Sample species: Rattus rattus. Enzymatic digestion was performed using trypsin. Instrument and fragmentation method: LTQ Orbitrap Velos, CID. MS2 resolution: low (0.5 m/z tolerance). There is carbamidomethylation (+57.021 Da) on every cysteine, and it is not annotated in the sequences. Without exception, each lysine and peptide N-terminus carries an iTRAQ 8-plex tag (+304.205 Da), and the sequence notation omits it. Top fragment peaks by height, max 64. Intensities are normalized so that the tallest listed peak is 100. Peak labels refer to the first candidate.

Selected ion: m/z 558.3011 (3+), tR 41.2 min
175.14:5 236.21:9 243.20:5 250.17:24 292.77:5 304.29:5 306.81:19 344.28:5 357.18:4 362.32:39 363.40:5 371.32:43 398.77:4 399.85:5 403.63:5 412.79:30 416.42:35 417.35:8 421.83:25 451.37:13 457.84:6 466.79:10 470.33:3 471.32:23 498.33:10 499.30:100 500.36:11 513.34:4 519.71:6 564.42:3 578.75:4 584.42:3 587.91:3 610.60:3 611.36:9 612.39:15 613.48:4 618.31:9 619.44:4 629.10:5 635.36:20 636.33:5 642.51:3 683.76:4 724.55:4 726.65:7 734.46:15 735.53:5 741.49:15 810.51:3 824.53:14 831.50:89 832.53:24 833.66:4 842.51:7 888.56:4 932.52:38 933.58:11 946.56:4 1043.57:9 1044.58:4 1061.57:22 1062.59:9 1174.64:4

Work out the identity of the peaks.
175.14: y1 +R, 304.29: y2 +E, 635.36: y4 +W[+31.9898]I, 734.46: y5 +V, 831.50: y6 +P, 416.42: y6^2, 932.52: y7 +T, 466.79: y7^2, 1061.57: y8 +E, 1174.64: y9 +L, 587.91: y9^2, 362.32: b1 +G, 499.30: b2 +H, 250.17: b2^2, 612.39: b3 +L, 306.81: b3^2, 741.49: b4 +E, 371.32: b4^2, 842.51: b5 +T, 421.83: b5^2, 470.33: b6^2 +P, 629.10: b8^2 +VW[+31.9898], 618.31: y4-17, 457.84: y7-18^2, 1043.57: y8-18, 824.53: b5-18, 412.79: b5-18^2, 471.32: a2, 584.42: a3, 363.40: b1 M+1, 500.36: b2 M+1, 613.48: b3 M+1, 619.44: y4-17 M+1, 636.33: y4 M+1, 735.53: y5 M+1, 832.53: y6 M+1, 933.58: y7 M+1, 1062.59: y8 M+1

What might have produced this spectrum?
GHLETPVW[+31.9898]IER
P(correct): 0.90
Lower-ranked matches: none in contention

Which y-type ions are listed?
y1, y2, y4, y5, y6, y7, y8 and y9.

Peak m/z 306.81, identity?
You are looking at b3^2 at m/z 306.81, which corresponds to the first 3 residues (GHL), charge 2+.